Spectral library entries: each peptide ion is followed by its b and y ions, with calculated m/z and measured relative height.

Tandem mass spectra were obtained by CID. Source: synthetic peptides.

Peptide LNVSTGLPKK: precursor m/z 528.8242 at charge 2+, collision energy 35
228.134 551 b2
275.208 18 y2
322.211 7 y6^2+
327.203 140 b3
372.261 394 y3
414.235 62 b4
415.261 119 y8^2+
472.282 344 y9^2+
485.345 98 y4
515.282 36 b5
542.366 208 y5
572.304 36 b6
643.414 295 y6
685.388 128 b7
730.446 999 y7
782.441 23 b8
829.514 899 y8
910.536 92 b9
943.557 63 y9

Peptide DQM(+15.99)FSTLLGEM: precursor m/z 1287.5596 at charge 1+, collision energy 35
391.128 9 b3
449.206 8 y4
538.197 30 b4
562.291 18 y5
625.229 20 b5
663.338 36 y6
726.276 27 b6
750.370 24 y7
839.360 248 b7
897.439 32 y8
952.444 715 b8
1009.466 232 b9
1044.474 44 y9
1138.509 999 b10
1172.533 29 y10

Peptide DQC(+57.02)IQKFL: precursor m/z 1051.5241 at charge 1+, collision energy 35
404.123 164 b3
407.265 49 y3
517.208 171 b4
535.324 65 y4
645.266 136 b5
648.408 27 y5
773.361 70 b6
808.439 84 y6
920.429 999 b7
936.497 283 y7

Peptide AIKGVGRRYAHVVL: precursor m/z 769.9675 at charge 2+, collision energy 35
231.170 12 y2
313.223 25 b3
330.239 9 y3
341.722 14 b7^2+
370.245 44 b4
429.253 16 y7^2+
467.298 73 y4
469.313 55 b5
501.304 35 b9^2+
507.304 35 y8^2+
526.335 91 b6
535.815 38 y9^2+
536.822 21 b10^2+
538.335 65 y5
585.349 35 y10^2+
605.352 388 b11^2+
613.859 125 y11^2+
654.886 618 b12^2+
677.907 143 y12^2+
682.436 367 b7
701.398 36 y6
704.420 999 b13^2+
734.449 175 y13^2+
838.537 75 b8
857.499 129 y7
1001.600 43 b9
1013.600 18 y8
1070.622 18 y9
1072.637 70 b10
1169.690 9 y10
1209.696 141 b11
1226.712 18 y11

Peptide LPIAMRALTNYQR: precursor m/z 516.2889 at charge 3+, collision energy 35
152.092 1 y2^2+
175.119 12 y1
211.144 90 b2
233.624 3 y3^2+
303.178 12 y2
324.228 27 b3
341.169 14 y5^2+
341.707 14 b6^2+
377.226 23 b7^2+
395.265 22 b4
433.768 24 b8^2+
466.241 25 y3
484.292 33 b9^2+
511.281 13 y8^2+
526.306 6 b5
541.313 4 b10^2+
576.801 177 y9^2+
580.284 34 y4
612.319 578 y10^2+
622.845 7 b11^2+
668.861 999 y11^2+
681.331 69 y5
682.407 27 b6
686.874 9 b12^2+
717.388 485 y12^2+
753.444 8 b7
794.416 5 y6
865.453 5 y7
866.528 8 b8
967.576 1 b9
1081.619 1 b10

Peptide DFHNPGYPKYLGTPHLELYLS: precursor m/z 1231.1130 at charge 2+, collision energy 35
382.197 180 y3
400.162 228 b3
495.281 3 y4
514.204 719 b4
565.298 2 y10^2+
610.280 6 b10^2+
611.257 44 b5
624.324 21 y5
668.279 95 b6
695.333 9 b12^2+
703.372 11 y12^2+
737.408 25 y6
767.419 9 y13^2+
794.383 12 b14^2+
831.342 999 b7
862.913 80 b15^2+
874.467 53 y7
897.477 29 y15^2+
919.455 274 b16^2+
928.395 34 b8
971.520 474 y8
974.514 186 y17^2+
983.976 423 b17^2+
1040.518 598 b18^2+
1056.490 122 b9
1072.567 62 y9
1100.065 252 y19^2+
1122.050 858 b19^2+
1129.589 172 y10
1219.553 13 b10

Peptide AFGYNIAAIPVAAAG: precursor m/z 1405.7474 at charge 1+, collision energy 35
439.198 3 b4
485.272 50 y6
553.241 3 b5
598.356 31 y7
666.325 76 b6
669.393 20 y8
737.362 25 b7
740.430 17 y9
808.399 149 b8
853.514 10 y10
921.483 999 b9
967.557 7 y11
1018.536 8 b10
1117.604 129 b11
1130.620 9 y12
1187.642 23 y13
1188.641 180 b12
1259.678 256 b13
1330.715 395 b14
1334.710 3 y14

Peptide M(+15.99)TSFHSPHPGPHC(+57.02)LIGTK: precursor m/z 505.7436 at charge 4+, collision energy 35
147.113 3 y1
153.095 1 y3^2+
248.160 6 y2
249.090 33 b2
266.179 10 y5^2+
305.182 24 y3
309.169 2 y8^3+
310.628 6 b5^2+
328.176 3 y9^3+
336.122 7 b3
346.194 84 y6^2+
354.145 18 b6^2+
360.527 29 y10^3+
365.827 9 b10^3+
398.178 13 b11^3+
402.671 23 b7^2+
406.213 51 y11^3+
418.266 66 y4
438.564 71 y12^3+
443.865 66 b12^3+
463.250 36 y8^2+
467.575 67 y13^3+
471.200 109 b8^2+
483.191 220 b4
497.208 999 b13^3+
513.261 53 y14^3+
519.727 23 b9^2+
531.350 65 y5
534.903 74 b14^3+
540.287 281 y10^2+
548.237 15 b10^2+
562.284 88 y15^3+
572.598 46 b15^3+
591.295 396 y16^3+
591.605 396 b16^3+
620.250 30 b5
624.977 136 y17^3+
625.287 136 b17^3+
657.343 95 y12^2+
665.293 59 b12^2+
691.381 68 y6
700.859 30 y13^2+
707.282 14 b6
745.309 12 b13^2+
769.388 25 y14^2+
801.851 23 b14^2+
804.334 12 b7
828.440 2 y7
858.393 6 b15^2+
925.492 2 y8
941.393 3 b8
982.514 1 y9
1079.567 7 y10

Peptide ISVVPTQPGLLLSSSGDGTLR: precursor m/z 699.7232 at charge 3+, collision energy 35
201.123 16 b2
288.203 92 y2
300.192 129 b3
353.180 39 y7^2+
389.251 106 y3
396.696 22 y8^2+
399.260 439 b4
440.212 97 y9^2+
446.272 273 y4
496.313 154 b5
496.754 154 y10^2+
553.296 130 y11^2+
561.299 259 y5
597.361 77 b6
609.838 167 y12^2+
618.321 999 y6
638.349 142 y13^2+
686.875 967 y14^2+
705.353 270 y7
725.419 195 b7
750.904 117 y15^2+
792.385 585 y8
801.428 42 y16^2+
822.472 109 b8
879.417 645 y9
879.493 645 b9
899.489 196 y18^2+
992.501 154 y10
992.539 154 y20^2+
992.578 154 b10
1105.585 83 y11
1105.662 83 b11
1218.669 26 y12
1218.746 26 b12
1275.690 6 y13
1372.743 3 y14
1536.863 3 b16

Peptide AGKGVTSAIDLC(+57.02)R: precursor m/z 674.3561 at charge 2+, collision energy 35
257.161 43 b3
301.169 4 b7^2+
314.182 71 b4
335.150 42 y2
374.195 4 y6^2+
413.251 304 b5
448.234 384 y3
468.234 17 y8^2+
507.285 3 b11^2+
514.298 138 b6
517.769 5 y9^2+
546.279 19 y10^2+
563.261 225 y4
587.300 19 b12^2+
601.330 101 b7
610.327 405 y11^2+
638.838 74 y12^2+
747.382 178 y6
785.452 127 b9
834.414 390 y7
900.479 264 b10
935.461 999 y8
1013.563 42 b11
1034.530 161 y9
1091.551 512 y10
1173.593 26 b12
1219.646 3 y11

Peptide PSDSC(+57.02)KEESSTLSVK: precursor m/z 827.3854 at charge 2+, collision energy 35
246.181 29 y2
300.119 144 b3
333.213 253 y3
361.208 6 y7^2+
387.151 103 b4
402.663 6 b7^2+
446.297 68 y4
467.185 9 b8^2+
490.251 20 y9^2+
510.701 37 b9^2+
547.182 242 b5
547.345 242 y5
554.217 37 b10^2+
554.298 37 y10^2+
604.740 12 b11^2+
634.314 224 y11^2+
634.377 224 y6
661.282 80 b12^2+
675.277 406 b6
677.830 780 y12^2+
704.798 72 b13^2+
721.409 622 y7
735.343 394 y13^2+
754.333 98 b14^2+
778.859 465 y14^2+
804.319 251 b7
850.452 542 y8
933.362 415 b8
979.494 999 y9
1020.394 194 b9
1107.426 598 b10
1107.589 598 y10
1208.474 159 b11
1267.620 230 y11
1321.558 356 b12
1354.652 256 y12
1408.590 175 b13
1469.679 38 y13
1507.658 155 b14
1556.711 7 y14